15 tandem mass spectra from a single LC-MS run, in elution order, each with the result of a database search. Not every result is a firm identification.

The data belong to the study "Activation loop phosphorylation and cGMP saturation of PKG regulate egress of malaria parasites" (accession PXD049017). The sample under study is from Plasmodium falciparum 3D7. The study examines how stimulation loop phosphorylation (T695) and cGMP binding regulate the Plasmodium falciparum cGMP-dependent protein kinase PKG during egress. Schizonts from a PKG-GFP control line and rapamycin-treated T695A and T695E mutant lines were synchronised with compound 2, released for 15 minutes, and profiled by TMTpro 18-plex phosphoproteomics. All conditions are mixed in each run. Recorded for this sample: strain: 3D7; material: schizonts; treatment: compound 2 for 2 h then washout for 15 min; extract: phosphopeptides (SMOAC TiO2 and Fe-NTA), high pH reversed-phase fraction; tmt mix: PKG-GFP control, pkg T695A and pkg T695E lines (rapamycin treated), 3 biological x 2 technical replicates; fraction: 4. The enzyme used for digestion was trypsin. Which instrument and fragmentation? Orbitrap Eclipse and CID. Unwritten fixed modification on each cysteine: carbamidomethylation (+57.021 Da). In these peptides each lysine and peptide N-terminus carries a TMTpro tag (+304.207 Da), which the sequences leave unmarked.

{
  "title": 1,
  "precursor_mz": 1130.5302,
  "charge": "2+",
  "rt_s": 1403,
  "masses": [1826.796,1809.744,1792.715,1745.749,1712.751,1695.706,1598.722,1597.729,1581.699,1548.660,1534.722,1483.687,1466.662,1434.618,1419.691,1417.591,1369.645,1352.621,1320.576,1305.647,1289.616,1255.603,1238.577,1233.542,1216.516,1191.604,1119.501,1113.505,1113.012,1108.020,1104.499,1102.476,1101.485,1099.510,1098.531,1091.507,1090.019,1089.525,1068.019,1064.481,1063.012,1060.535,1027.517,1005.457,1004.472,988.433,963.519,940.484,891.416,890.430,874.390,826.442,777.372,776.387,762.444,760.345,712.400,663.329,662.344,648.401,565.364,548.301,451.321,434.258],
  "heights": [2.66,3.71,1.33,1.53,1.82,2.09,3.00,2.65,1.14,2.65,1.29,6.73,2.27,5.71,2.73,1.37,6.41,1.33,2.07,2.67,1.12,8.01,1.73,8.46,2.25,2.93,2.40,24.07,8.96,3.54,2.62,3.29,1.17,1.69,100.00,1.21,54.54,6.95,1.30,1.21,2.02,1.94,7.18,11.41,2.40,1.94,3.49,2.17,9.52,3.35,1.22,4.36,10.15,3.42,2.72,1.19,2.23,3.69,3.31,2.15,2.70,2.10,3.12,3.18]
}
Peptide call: ENNN(deam)NNNNSNNM(ox)NK
Posterior probability: 80%
Next best: ENN(deam)NNNNNSNNM(ox)NK - 15%
Positional isomers that this scan does not fully resolve.
Fragment matches under the best match: 434.26 b1, 451.32 y1, 548.30 b2, 565.36 y2, 648.40 y3-CH4SO, 662.34 b3, 712.40 y3, 760.35 b4-NH3, 762.44 y4-CH4SO, 777.37 b4, 826.44 y4, 874.39 b5-NH3, 891.42 b5, 940.48 y5, 963.52 y6-CH4SO, 988.43 b6-NH3, 1005.46 b6, 1027.52 y6, 1091.51 a7, 1098.53 precursor-CH4SO++, 1101.49 b7-H2O, 1102.48 b7-NH3, 1119.50 b7, 1191.60 y8-CH4SO, 1216.52 b8-NH3, 1233.54 b8, 1238.58 y8-NH3, 1255.60 y8, 1305.65 y9-CH4SO, 1320.58 b9, 1352.62 y9-NH3, 1369.65 y9, 1417.59 b10-NH3, 1419.69 y10-CH4SO, 1434.62 b10, 1466.66 y10-NH3, 1483.69 y10, 1534.72 y11-CH4SO, 1548.66 b11, 1581.70 y11-NH3, 1598.72 y11, 1695.71 b12, 1712.75 y12, 1745.75 b13-CH4SO, 1792.72 b13-NH3, 1809.74 b13, 1826.80 y13

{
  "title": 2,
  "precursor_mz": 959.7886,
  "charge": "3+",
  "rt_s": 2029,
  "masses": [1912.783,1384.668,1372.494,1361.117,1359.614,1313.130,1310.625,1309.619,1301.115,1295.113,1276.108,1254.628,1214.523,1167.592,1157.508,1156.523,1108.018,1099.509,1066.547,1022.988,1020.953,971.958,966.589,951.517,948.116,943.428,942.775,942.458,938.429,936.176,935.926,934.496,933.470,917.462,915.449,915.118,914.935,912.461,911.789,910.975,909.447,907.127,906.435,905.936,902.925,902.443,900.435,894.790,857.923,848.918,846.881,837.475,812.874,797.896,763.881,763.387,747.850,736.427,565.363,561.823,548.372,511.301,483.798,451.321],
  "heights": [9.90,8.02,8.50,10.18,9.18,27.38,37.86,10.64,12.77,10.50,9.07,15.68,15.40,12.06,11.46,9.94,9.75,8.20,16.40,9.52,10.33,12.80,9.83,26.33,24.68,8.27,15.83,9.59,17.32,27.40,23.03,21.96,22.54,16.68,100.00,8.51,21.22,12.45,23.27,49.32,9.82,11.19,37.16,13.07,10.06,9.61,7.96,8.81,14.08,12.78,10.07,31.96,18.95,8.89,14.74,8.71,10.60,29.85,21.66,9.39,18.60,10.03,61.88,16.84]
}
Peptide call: KNDSS(ph)CNESTN(deam)NTGNNK
Posterior probability: 90%
Molecular formula: C93[13C]21H189N28[15N]6O47PS
Precursor mass error: +0.4 ppm
Cleavages seen: 10 of 16
Fragment matches: 451.32 y1, 483.80 b3++, 561.82 b5-H3PO4++, 565.36 y2, 736.43 y4, 747.85 b7++, 763.39 b8-H3PO4++, 837.48 y5, 846.88 b9-H2O++, 914.94 b11-H3PO4++, 934.50 y6-NH3, 951.52 y6, 966.59 b3, 971.96 b12-H3PO4++, 1020.95 b12++, 1066.55 y7, 1108.02 b15-H3PO4++, 1167.59 y8, 1254.63 y9

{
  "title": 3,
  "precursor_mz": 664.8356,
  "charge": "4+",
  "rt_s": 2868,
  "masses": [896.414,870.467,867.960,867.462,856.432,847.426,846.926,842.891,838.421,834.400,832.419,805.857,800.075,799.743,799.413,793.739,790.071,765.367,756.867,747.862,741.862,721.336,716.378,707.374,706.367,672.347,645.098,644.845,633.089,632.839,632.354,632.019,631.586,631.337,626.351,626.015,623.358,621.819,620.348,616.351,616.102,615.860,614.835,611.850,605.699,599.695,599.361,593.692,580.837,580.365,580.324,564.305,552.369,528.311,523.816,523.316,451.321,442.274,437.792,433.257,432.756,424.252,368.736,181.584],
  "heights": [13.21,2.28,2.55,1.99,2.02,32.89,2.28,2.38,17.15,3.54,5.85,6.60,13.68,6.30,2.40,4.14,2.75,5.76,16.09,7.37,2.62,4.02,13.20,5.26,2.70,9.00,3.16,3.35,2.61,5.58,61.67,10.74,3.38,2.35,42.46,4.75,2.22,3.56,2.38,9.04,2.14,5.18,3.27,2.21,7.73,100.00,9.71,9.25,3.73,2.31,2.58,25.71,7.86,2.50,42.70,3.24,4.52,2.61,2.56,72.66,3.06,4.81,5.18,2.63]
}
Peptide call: HKGN(deam)NS(ph)SDFDEREK
Posterior probability: 90%
Molecular formula: C91[13C]21H178N25[15N]6O40P
Precursor mass error: +0.8 ppm
Cleavages seen: 10 of 13
Fragment matches: 368.74 y3++, 424.25 y4-H2O++, 433.26 y4++, 437.79 b2++, 442.27 b1, 451.32 y1, 523.82 b4++, 564.31 y6++, 580.37 y2, 580.84 b5++, 621.82 y7++, 716.38 b8-H3PO4++, 765.37 b8++, 805.86 y10++, 842.89 y12-H3PO4++, 847.43 b10-H3PO4++, 896.41 b10++

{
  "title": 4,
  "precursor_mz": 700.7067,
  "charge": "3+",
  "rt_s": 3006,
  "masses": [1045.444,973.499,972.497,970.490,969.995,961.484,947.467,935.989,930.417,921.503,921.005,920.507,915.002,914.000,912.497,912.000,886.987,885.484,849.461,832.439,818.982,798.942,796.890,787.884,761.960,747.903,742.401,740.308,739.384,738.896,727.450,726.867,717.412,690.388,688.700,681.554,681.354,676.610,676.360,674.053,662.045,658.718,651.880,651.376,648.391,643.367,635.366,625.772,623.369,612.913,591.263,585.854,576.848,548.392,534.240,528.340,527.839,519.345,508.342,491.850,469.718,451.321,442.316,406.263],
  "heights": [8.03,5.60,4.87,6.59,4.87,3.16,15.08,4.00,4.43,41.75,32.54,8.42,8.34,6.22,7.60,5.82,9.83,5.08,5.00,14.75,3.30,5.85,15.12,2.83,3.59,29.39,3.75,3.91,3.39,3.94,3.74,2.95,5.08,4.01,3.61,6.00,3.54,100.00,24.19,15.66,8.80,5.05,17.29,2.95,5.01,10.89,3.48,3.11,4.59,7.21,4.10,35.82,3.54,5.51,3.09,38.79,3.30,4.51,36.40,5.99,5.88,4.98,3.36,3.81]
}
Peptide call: TIES(ph)DDKN(deam)GK
Posterior probability: 90%
Molecular formula: C68[13C]21H150N15[15N]6O33P
Precursor mass error: +0.6 ppm
Cleavages seen: 9 of 9
Fragment matches: 406.26 b1, 451.32 y1, 508.34 y2, 519.35 b2, 528.34 y4++, 576.85 y5-H2O++, 585.85 y5++, 623.37 y3, 643.37 y6++, 648.39 b3, 690.39 b7-H3PO4++, 717.41 b4-H3PO4, 726.87 y7++, 739.38 b7++, 742.40 y8-H3PO4++, 747.90 b8-H3PO4++, 787.88 b8-H2O++, 796.89 b8++, 798.94 y9-H3PO4++, 832.44 b5-H3PO4, 930.42 b5, 947.47 b6-H3PO4, 1045.44 b6

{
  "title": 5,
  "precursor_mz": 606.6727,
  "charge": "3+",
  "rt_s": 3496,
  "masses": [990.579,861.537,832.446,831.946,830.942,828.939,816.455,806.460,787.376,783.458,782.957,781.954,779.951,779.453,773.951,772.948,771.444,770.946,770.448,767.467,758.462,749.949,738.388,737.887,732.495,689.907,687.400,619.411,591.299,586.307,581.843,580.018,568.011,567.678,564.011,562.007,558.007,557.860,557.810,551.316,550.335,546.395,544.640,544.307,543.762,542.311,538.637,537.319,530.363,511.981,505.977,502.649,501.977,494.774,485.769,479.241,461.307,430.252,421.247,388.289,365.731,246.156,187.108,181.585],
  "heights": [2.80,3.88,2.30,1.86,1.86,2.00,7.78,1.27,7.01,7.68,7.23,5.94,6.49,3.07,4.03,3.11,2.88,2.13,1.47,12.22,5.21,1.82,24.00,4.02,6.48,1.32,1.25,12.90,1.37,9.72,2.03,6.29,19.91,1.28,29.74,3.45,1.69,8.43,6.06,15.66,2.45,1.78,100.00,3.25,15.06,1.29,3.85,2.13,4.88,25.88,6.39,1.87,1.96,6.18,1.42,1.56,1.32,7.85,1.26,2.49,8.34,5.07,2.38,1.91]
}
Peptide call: RLSS(ph)EEIKPA
Posterior probability: 65%
Next best: RLS(ph)SEEIKPA - 35%
Positional isomers that this scan does not fully resolve.
Fragment matches under the best match: 187.11 y2, 365.73 b4-H3PO4++, 430.25 b5-H3PO4++, 479.24 b5++, 494.77 b6-H3PO4++, 543.76 b6++, 551.32 b7-H3PO4++, 591.30 b7-H2O++, 619.41 y3, 732.50 y4, 767.47 b8-H3PO4++, 816.46 b8++, 861.54 y5, 990.58 y6

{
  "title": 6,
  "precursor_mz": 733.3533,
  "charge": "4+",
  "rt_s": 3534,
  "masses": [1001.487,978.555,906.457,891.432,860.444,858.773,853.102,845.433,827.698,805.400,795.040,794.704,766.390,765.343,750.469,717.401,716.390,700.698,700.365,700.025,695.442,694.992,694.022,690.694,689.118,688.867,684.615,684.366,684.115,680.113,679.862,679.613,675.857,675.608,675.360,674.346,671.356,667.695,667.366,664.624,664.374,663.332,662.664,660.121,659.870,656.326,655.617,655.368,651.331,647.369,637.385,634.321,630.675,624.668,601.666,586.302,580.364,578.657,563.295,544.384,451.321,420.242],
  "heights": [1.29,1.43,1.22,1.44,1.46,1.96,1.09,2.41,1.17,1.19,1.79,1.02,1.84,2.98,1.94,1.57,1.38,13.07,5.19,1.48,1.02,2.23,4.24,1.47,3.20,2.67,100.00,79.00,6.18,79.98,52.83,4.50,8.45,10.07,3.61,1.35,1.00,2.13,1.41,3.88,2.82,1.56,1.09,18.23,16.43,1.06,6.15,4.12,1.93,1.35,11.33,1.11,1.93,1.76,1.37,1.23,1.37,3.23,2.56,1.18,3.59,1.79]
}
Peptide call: DNIS(ph)ES(ph)SKRS(ph)NNIGEK
Posterior probability: 35%
Next best: DNIS(ph)ESS(ph)KRS(ph)NNIGEK - 30%; DNISES(ph)S(ph)KRS(ph)NNIGEK - 15%; DNIS(ph)ES(ph)S(ph)KRSNNIGEK - 5%
Positional isomers that this scan does not fully resolve.
Fragment matches under the best match: 420.24 b1, 451.32 y1, 578.66 y9+++, 580.36 y2, 637.39 y3, 647.37 b3, 651.33 y8++, 663.33 y11+++, 716.39 b4-H3PO4, 750.47 y4, 765.34 b13+++, 766.39 b8-H3PO4++, 845.43 b5-H3PO4, 978.56 y6

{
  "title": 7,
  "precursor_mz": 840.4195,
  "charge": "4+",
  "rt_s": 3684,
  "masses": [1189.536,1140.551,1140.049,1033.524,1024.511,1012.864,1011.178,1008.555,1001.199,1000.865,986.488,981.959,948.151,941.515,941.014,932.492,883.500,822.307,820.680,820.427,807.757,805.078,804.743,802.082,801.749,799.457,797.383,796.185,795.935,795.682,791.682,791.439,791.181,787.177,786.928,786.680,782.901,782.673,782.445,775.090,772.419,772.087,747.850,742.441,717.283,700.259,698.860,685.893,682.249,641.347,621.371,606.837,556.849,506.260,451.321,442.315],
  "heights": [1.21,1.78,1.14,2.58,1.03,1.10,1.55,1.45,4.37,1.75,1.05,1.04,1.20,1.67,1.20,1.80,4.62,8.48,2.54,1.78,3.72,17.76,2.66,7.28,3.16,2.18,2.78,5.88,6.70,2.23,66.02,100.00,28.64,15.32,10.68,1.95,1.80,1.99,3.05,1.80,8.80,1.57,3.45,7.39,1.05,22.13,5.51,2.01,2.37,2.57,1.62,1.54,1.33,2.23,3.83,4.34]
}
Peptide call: NSNCKS(ph)DVS(ph)NIEENDKK at M+1
Posterior probability: 75%
Next best: NS(ph)NCKSDVS(ph)NIEENDKK at M+1 - 15%
Positional isomers that this scan does not fully resolve.
Fragment matches under the best match: 442.32 y2++, 451.32 y1, 556.85 y4++, 606.84 b5++, 621.37 y5++, 641.35 b6-H3PO4++, 685.89 y6++, 698.86 b7-H3PO4++, 742.44 y7++, 747.85 b7++, 797.38 b8++, 799.46 y8++, 883.50 y10-H3PO4++, 932.49 y10++, 941.01 y11-H3PO4++, 941.52 y11-H3PO4++ isotope, 1024.51 y12-H3PO4++

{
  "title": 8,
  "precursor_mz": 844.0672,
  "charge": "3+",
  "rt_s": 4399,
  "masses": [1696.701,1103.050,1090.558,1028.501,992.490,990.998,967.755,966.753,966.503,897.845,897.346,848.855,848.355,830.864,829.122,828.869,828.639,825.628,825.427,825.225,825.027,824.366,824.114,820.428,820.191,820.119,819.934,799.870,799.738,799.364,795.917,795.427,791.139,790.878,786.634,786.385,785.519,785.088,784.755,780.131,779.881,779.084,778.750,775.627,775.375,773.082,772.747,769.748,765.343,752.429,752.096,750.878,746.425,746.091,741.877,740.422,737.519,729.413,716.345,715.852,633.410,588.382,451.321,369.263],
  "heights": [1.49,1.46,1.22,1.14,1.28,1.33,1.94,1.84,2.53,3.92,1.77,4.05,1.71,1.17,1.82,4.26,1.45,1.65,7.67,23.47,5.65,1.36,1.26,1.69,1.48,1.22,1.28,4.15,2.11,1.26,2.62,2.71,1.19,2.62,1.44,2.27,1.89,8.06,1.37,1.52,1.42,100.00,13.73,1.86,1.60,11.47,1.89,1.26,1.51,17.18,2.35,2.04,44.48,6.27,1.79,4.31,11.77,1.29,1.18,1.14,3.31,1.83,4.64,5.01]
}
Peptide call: KPS(ph)SS(ph)LDDY(ph)THK
Posterior probability: 10%
Next best: KPSS(ph)S(ph)LDDY(ph)THK - 10%; KPS(ph)S(ph)SLDDY(ph)THK - 10%
Positional isomers that this scan does not fully resolve.
Fragment matches under the best match: 369.26 b1++, 451.32 y1, 588.38 y2, 737.52 b1, 750.88 b8-H3PO4++, 799.87 b8++, 848.36 y11-H3PO4++, 897.35 y11++

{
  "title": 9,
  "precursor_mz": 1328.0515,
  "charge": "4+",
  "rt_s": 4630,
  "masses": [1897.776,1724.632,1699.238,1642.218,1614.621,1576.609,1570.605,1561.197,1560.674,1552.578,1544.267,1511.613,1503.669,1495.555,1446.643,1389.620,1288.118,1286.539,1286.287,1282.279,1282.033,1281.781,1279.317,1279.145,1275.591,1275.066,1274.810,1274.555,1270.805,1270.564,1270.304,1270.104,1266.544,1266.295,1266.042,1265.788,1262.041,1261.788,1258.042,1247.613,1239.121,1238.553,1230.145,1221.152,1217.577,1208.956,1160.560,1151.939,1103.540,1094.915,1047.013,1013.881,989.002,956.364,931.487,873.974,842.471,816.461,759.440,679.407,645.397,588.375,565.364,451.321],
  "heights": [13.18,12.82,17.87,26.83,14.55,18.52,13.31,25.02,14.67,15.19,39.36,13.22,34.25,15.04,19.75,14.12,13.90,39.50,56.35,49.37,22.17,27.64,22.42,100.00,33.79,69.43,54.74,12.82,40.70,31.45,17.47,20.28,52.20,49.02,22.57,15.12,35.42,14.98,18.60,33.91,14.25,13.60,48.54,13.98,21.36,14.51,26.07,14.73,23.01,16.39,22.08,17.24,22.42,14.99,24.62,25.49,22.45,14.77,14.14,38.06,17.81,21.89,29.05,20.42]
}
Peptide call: KNPLNNNNNDDDDNNNDDNNNNYNSDNY(ph)NSDNY(ph)NNK at M+1
Posterior probability: 30%
Next best: KNPLNNNNNDDDDNNNDDNNNNYNS(ph)DNYNS(ph)DNYNNK at M+1 - 20%; KNPLNNNNNDDDDNNNDDNNNNYNSDNY(ph)NS(ph)DNYNNK at M+1 - 15%; KNPLNNNNNDDDDNNNDDNNNNY(ph)NSDNY(ph)NSDNYNNK at M+1 - 10%
Positional isomers that this scan does not fully resolve.
Fragment matches under the best match: 451.32 y1, 565.36 y2, 588.38 b5++, 645.40 b6++, 679.41 y3, 759.44 b8++, 816.46 b9++, 873.97 b10++, 931.49 b11++, 956.36 y12++, 989.00 b12++, 1094.92 y14++, 1103.54 b14++, 1151.94 y15++, 1160.56 b15++, 1208.96 y16++, 1217.58 b16++, 1389.62 b19++, 1446.64 b20++, 1503.67 b21++, 1642.22 b23++, 1699.24 b24++

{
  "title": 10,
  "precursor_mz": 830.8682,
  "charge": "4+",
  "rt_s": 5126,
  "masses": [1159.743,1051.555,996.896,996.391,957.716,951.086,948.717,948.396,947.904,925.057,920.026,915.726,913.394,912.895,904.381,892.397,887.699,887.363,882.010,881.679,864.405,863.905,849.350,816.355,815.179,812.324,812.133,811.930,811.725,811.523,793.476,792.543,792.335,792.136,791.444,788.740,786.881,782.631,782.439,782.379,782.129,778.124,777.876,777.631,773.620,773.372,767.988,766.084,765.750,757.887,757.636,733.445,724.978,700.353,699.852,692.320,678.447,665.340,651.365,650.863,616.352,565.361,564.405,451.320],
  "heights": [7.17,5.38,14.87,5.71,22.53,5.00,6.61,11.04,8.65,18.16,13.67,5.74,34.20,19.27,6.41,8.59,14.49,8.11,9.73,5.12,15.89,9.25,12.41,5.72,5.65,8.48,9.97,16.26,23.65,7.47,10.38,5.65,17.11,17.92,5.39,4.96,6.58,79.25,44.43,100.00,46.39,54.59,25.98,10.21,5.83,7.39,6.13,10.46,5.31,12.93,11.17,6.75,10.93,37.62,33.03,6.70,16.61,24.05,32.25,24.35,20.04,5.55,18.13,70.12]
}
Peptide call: S(ph)YKFDS(ph)PPHS(ph)CDEEDNIK
Posterior probability: 80%
Next best: SY(ph)KFDS(ph)PPHS(ph)CDEEDNIK - 10%
Positional isomers that this scan does not fully resolve.
Fragment matches under the best match: 451.32 y1, 564.41 y2, 616.35 b5-H3PO4++, 665.34 b5++, 678.45 y3, 699.85 b6-H3PO4++, 700.35 b6-H3PO4++ isotope, 793.48 y4, 863.91 y12-H3PO4++, 864.41 y12-H3PO4++ isotope, 881.68 b15+++, 882.01 b15+++ isotope, 904.38 y12-NH3++, 912.90 y12++, 913.39 y12++ isotope, 996.39 y13++, 1051.56 y6

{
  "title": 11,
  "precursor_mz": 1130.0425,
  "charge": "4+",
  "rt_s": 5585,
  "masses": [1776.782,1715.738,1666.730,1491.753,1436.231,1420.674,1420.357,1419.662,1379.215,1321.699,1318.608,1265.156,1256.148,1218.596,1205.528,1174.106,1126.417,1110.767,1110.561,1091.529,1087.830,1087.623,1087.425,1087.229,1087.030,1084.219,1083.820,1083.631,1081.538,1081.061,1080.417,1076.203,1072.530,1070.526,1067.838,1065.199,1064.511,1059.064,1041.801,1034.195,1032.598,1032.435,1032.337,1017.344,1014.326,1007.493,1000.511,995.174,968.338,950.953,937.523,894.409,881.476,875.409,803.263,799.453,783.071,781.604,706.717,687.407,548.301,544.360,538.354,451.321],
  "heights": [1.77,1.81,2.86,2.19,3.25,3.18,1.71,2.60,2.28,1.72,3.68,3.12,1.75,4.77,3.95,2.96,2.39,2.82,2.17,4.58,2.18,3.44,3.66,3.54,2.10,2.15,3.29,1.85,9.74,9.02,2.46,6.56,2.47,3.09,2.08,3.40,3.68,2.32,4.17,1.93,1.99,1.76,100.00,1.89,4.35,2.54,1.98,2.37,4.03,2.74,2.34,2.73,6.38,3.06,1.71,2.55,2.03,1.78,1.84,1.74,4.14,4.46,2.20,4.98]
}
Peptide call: NEPDDTNDLTQNDIS(ph)LN(deam)DNEIYSHGNDGFKK at M+1
Posterior probability: 60%
Next best: NEPDDTNDLTQNDIS(ph)LNDN(deam)EIYSHGNDGFKK at M+1 - 15%; NEPDDTNDLTQNDIS(ph)LNDNEIYSHGNDGFKK at M+2 - 10%
The 1 Da shift has two readings: isotope or deamidation.
Fragment matches under the best match: 451.32 y1, 544.36 y4++, 548.30 b2, 687.41 y7++, 783.07 y15+++, 799.45 y9++, 875.41 b5, 937.52 y11++, 1059.06 y13++, 1174.11 y15++, 1205.53 b8, 1265.16 y17-H3PO4++, 1318.61 b9, 1321.70 y18-H3PO4++, 1379.22 y19-H3PO4++, 1419.66 b10, 1420.67 b10 isotope, 1436.23 y20-H3PO4++, 1776.78 b13

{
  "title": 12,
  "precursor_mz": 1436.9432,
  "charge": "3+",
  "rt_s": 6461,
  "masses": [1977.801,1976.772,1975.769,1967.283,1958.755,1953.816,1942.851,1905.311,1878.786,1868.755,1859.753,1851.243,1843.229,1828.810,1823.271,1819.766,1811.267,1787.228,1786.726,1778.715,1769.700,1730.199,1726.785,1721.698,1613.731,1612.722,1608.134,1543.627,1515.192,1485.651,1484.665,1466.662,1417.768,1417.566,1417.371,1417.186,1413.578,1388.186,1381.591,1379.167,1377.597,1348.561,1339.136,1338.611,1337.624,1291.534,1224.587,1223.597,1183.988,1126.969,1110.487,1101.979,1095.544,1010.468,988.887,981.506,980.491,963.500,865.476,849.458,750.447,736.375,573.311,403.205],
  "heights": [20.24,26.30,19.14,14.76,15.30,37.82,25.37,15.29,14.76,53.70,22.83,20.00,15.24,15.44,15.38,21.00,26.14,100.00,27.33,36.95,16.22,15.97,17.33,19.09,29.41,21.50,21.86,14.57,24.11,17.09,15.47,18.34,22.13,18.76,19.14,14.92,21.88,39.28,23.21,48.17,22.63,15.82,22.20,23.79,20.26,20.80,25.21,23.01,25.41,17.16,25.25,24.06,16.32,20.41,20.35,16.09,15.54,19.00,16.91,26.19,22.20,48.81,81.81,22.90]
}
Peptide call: ANIFDDNENM(ox)QNTNNYIDNNS(ph)NNCN(deam)NLYGINNR at M+1
Posterior probability: 25%
Next best: ANIFDDNENM(ox)QNTNNYIDNNS(ph)NNCNNLYGINNR at M+2 - 20%; ANIFDDNENM(ox)QNTNNYIDNNS(ph)N(deam)NCNNLYGINNR at M+1 - 5%; ANIFDDNENM(ox)QNTN(deam)NYIDNNS(ph)NNCNNLYGINNR at M+1 - 5%
The 1 Da shift has two readings: isotope or deamidation.
Fragment matches under the best match: 403.21 y3, 573.31 y5, 736.38 y6, 750.45 b4, 849.46 y7, 865.48 b5, 963.50 y8, 980.49 b6, 988.89 y16++, 1126.97 y18++, 1183.99 y19++, 1223.60 b8, 1291.53 y21++, 1337.62 b9, 1348.56 y22++, 1466.66 y12, 1484.67 b10, 1612.72 b11, 1613.73 b11 isotope, 1726.79 b12, 1878.79 y16-H3PO4, 1958.76 y16-H2O, 1976.77 y16

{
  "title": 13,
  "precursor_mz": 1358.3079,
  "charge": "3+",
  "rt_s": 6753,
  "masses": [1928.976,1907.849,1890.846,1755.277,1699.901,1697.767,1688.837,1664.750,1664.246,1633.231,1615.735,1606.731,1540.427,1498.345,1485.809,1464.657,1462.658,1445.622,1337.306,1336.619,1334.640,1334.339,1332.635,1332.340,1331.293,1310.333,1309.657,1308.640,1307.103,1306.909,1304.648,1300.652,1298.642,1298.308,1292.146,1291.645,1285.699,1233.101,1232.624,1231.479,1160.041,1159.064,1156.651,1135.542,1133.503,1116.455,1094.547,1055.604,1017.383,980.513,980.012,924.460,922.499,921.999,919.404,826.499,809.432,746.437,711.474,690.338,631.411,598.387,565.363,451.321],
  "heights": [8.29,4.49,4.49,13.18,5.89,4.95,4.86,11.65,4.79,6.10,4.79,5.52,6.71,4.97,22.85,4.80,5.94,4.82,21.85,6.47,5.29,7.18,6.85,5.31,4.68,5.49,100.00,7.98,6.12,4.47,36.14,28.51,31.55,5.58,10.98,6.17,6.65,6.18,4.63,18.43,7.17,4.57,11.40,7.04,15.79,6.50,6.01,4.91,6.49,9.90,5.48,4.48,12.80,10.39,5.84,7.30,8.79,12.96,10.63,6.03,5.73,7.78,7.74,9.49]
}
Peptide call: NVIDTS(ph)SM(ox)VDFFENDDNVCLKDEDNK at M+1
Posterior probability: 30%
Next best: NVIDT(ph)SSM(ox)VDFFENDDNVCLKDEDNK at M+1 - 20%; NVIDTSS(ph)M(ox)VDFFENDDNVCLKDEDNK at M+1 - 20%; NVIDTS(ph)SM(ox)VDFFEN(deam)DDNVCLKDEDNK - 10%
Fragment matches under the best match: 451.32 y1, 565.36 y2, 631.41 b3, 746.44 b4, 809.43 y4, 922.00 y10++, 922.50 y10++ isotope, 924.46 y5, 1445.62 b10-NH3, 1462.66 b10

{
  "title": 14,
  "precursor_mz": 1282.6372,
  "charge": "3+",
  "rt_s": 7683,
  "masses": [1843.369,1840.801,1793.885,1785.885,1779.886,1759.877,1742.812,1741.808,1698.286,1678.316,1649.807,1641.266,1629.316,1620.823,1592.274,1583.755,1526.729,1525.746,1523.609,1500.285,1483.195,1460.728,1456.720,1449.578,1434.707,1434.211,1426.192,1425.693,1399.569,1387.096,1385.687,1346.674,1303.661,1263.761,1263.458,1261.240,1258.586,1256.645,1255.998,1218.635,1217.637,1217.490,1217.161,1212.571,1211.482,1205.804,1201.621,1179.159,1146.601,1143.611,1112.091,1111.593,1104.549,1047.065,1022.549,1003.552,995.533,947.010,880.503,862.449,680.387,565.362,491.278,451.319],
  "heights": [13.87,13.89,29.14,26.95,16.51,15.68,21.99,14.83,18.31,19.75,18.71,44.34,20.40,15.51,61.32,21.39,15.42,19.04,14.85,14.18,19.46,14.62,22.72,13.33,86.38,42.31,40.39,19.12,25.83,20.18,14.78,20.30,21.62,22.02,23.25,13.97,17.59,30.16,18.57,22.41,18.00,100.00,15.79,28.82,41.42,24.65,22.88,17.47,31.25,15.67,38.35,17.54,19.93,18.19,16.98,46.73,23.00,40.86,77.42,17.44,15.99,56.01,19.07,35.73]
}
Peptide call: ADEELNQIENKLSES(ph)AENFDSLDNK at M+1
Posterior probability: 98%
Molecular formula: C142[13C]21H262N35[15N]6O62P
Cleavages seen: 19 of 24
Fragment matches: 451.32 y1, 491.28 b2, 565.36 y2, 680.39 y3, 862.45 b5, 880.50 y5, 947.01 b11++, 995.53 y6, 1003.55 b12++, 1047.07 b13++, 1104.55 b7, 1111.59 b14++, 1112.09 b14++ isotope, 1217.64 b8, 1218.64 b8 isotope, 1256.65 y8, 1346.67 b9, 1385.69 y9, 1425.69 b19++, 1426.19 y19-H2O++, 1434.21 b20-H3PO4++, 1434.71 b20-H3PO4++ isotope, 1456.72 y10, 1460.73 b10, 1483.20 b20++, 1525.75 y11-H3PO4, 1526.73 b21++, 1741.81 y13-H3PO4, 1742.81 y13-H3PO4 isotope

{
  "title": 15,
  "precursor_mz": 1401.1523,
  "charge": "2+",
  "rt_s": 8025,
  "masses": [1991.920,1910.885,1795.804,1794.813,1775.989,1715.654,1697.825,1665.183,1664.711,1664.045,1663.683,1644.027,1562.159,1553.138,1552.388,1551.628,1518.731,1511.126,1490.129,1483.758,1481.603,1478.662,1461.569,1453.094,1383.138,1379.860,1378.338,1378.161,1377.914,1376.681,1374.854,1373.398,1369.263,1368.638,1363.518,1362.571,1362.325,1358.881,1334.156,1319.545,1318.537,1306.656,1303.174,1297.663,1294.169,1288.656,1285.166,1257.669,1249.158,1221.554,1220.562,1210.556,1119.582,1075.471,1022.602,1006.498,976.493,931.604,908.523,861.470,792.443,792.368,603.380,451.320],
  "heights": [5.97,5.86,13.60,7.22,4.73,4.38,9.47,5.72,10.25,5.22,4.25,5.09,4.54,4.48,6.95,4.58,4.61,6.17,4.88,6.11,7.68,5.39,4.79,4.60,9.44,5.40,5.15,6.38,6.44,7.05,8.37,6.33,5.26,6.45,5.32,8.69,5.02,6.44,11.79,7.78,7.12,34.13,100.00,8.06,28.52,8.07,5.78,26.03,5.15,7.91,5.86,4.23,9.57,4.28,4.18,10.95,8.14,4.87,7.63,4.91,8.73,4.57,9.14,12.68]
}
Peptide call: STLADS(ph)DEDYSIITLCT(ph)K at M+1
Posterior probability: 90%
Molecular formula: C101[13C]14H190N22[15N]4O47P2S
Cleavages seen: 7 of 17
Fragment matches: 451.32 y1, 792.37 y3, 792.44 b5, 861.47 b6-H3PO4, 908.52 y5-H3PO4, 976.49 b7-H3PO4, 1006.50 y5, 1119.58 y6, 1220.56 b9-H3PO4, 1318.54 b9, 1319.55 b9 isotope, 1481.60 b10, 1794.81 b13, 1795.80 b13 isotope, 1910.89 y13-H3PO4